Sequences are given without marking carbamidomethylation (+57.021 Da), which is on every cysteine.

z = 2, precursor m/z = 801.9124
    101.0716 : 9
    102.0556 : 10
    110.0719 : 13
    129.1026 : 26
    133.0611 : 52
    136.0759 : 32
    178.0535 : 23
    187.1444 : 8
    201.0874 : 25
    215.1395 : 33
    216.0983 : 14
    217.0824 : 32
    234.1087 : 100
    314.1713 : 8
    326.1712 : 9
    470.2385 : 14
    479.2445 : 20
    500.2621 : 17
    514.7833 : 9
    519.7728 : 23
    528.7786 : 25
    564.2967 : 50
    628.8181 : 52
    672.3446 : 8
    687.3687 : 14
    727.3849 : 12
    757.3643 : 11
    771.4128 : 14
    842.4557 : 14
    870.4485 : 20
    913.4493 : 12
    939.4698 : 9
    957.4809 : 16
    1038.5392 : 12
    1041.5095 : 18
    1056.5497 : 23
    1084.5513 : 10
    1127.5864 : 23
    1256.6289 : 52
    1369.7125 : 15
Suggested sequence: KAYHEQLSVAEITN [almost certain]
Intensity explained: 83% | Cleavages seen: 9 of 13 | Measured neutral mass: 1601.810 Da | Cleavage: one end was not made by the enzyme | Residues whose order the peaks leave open: K1-H4, E5-Q6
Ion assignments: Q immonium = 101.0716, E immonium = 102.0556, H immonium = 110.0719, y1 = 133.0611, Y immonium = 136.0759, internal IT-CO = 187.1444, internal AE = 201.0874, internal IT = 215.1395, y2-H2O = 216.0983, y2-NH3 = 217.0824, y2 = 234.1087, internal AEI = 314.1713, b8-H2O++ = 470.2385, b8++ = 479.2445, b4 = 500.2621, b9-H2O++ = 519.7728, b9++ = 528.7786, b10++ = 564.2967, b11++ = 628.8181, b6 = 757.3643, a7 = 842.4557, b7 = 870.4485, b8-H2O = 939.4698, b8 = 957.4809, b9-H2O = 1038.5392, b9 = 1056.5497, b10 = 1127.5864, b11 = 1256.6289, b12 = 1369.7125

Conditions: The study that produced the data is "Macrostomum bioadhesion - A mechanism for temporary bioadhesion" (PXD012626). This sample is of Macrostomum lignano origin. Conditions of this sample: strain: DV1; material: tail tissue; extract: deglycosylated. The protease used was Lys-N. Instrument: Q Exactive (fragmentation by HCD).